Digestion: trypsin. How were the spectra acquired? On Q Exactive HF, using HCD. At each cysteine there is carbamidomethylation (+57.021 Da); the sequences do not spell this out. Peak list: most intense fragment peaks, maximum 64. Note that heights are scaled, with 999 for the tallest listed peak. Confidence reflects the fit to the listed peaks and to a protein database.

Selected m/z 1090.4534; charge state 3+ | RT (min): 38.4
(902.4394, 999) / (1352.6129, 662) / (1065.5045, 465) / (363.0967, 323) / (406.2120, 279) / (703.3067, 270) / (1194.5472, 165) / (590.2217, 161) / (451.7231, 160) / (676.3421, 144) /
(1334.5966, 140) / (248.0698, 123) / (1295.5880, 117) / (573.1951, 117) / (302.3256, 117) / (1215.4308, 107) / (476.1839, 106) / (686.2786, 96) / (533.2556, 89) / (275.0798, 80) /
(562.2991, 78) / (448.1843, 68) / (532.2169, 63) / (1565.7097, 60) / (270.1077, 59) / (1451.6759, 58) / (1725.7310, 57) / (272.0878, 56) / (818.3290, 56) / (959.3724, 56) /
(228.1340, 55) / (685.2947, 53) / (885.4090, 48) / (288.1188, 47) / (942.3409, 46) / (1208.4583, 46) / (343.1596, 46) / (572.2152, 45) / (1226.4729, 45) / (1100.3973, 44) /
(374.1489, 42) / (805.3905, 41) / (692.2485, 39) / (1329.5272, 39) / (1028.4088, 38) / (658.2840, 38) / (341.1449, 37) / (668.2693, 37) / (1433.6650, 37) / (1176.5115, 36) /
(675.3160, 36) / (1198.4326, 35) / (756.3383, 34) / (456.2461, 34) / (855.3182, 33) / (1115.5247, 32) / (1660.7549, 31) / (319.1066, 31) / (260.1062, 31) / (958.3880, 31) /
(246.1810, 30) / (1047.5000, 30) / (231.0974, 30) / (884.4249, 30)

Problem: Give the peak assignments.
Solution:
- 246.1810: y2 +VK
- 406.2120: y3 +C
- 562.2991: y5 +GV
- 676.3421: y6 +N
- 805.3905: y7 +E
- 902.4394: y8 +P
- 451.7231: y8^2
- 1065.5045: y9 +Y
- 533.2556: y9^2
- 1194.5472: y10 +E
- 1295.5880: y11 +T
- 1352.6129: y12 +G
- 1451.6759: y13 +V
- 1565.7097: y14 +N
- 1725.7310: y15 +C
- 248.0698: b2 +SC
- 363.0967: b3 +D
- 476.1839: b4 +L
- 590.2217: b5 +N
- 703.3067: b6 +I
- 818.3290: b7 +D
- 884.4249: y8-H2O
- 885.4090: y8-NH3
- 1047.5000: y9-H2O
- 1334.5966: y12-H2O
- 1433.6650: y13-H2O
- 572.2152: b5-H2O
- 573.1951: b5-NH3
- 685.2947: b6-H2O
- 686.2786: b6-NH3
- 958.3880: b9-H2O
- 959.3724: b9-NH3
- 448.1843: a4
- 675.3160: a6
- 228.1340: LN internal
- 231.0974: TE internal
- 260.1062: VC internal
- 270.1077: GTE-H2O internal
- 275.0798: CN internal
- 288.1188: GTE internal
- 319.1066: CSA internal
- 341.1449: PEN internal
- 343.1596: DLN internal
- 374.1489: CNV internal
- 456.2461: DLNI internal

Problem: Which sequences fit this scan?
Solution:
#1 SCDLNIDGTSYCSACNVGTEYPENGVCVK - 99%

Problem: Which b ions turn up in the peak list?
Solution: b2, b3, b4, b5, b6 and b7.